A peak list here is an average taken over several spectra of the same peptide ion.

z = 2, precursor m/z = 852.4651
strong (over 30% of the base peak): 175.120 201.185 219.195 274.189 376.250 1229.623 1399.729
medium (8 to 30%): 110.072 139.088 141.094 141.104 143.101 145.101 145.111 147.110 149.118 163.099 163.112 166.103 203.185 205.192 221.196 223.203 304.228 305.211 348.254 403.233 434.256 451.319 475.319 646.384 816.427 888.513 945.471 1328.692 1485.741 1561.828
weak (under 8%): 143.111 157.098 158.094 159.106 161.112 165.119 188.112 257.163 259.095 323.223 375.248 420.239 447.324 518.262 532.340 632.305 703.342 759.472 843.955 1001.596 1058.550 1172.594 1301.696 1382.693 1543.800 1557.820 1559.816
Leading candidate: (+304.21)-AVGNLELANDEVR
Confidence: firm, 99%
Modifications: an iTRAQ 8-plex tag on the N-terminus | Monoisotopic mass: 1702.9157 Da | Matched intensity: 50% | Protein: Stringent starvation protein B (sspB, P0AFZ3) | Species: Escherichia coli
Fragment annotation: y1 175.120; y2 274.189; y3 403.233; y4 518.262; y5 632.305; y6 703.342; y7 816.427; y8 945.471; y9 1058.550; y10 1172.594; y11 1229.623; y12 1328.692; b1 376.250; b2 475.319; b3 532.340; b4 646.384; b5 759.472; b6 888.513; b7 1001.596; b10 1301.696; y1-NH3 158.094; y2-NH3 257.163; a1 348.254; a2 447.324; precursor-NH3++ 843.955; int. VG 157.098; tag ion 305.211

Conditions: This sample is of Escherichia coli origin. Fragmentation | HCD.